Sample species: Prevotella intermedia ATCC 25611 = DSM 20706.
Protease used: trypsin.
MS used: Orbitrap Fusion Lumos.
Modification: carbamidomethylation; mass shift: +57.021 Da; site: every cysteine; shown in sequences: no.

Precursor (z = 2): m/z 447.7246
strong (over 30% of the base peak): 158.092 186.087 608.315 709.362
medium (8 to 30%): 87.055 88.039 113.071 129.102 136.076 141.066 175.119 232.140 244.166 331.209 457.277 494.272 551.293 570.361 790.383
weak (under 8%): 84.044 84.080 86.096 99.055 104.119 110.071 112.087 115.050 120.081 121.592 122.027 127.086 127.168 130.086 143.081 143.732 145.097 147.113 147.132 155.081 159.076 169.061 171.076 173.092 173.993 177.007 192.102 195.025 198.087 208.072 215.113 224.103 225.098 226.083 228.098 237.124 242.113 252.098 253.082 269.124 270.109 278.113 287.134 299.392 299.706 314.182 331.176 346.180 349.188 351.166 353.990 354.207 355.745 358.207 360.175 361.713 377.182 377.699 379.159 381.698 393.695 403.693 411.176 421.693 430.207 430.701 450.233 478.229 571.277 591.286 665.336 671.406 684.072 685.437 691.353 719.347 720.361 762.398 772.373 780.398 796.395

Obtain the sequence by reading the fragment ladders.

The uncharged mass of the precursor at m/z 447.7246 (2+) is 893.435 Da.

y series, read from the C-terminus, starting from water plus a proton (19.018):
y1 175.119: +156.101 = R
y2 232.140: +57.021 = G
y3 331.209: +99.069 = V
y4 494.272: +163.063 = Y
y5 551.293: +57.021 = G
y6 608.315: +57.022 = G
y7 709.362: +101.047 = T
y8 780.398: +71.036 = A
Step from the last y ion to MH+: 114.04 = N

Stepping through the b ions from the N-terminus, beginning from a proton (1.007):
b2 186.087: +185.080 = maybe A + N, or G + Q; order not shown
b3 287.134: +101.047 = T

Match: NATGGYVGR, calculated mass 893.436 Da.

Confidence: 99%
Peak assignments: y7 709.362, y6 608.315, a2 158.092, b2 186.087, y5 551.293, internal TG-H2O 141.066, y3 331.209, immonium Y 136.076, y2 232.140, y4 494.272, y1 175.119, a1 87.055, b2-NH3 169.061, y7-H2O^2+ 346.180, internal TG 159.076, internal GGY 278.113, internal GG 115.050, y8 780.398, y8-H2O^2+ 381.698, y3-NH3 314.182, internal AT 173.092, b3 287.134, b3-NH3 270.109, internal GGYV 377.182, internal TGGY 379.159, y7-H2O 691.353, y2-NH3 215.113, internal AT-CO 145.097, b3-H2O 269.124, immonium R-NH3 112.087, y6-NH3 591.286, internal AT-H2O 155.081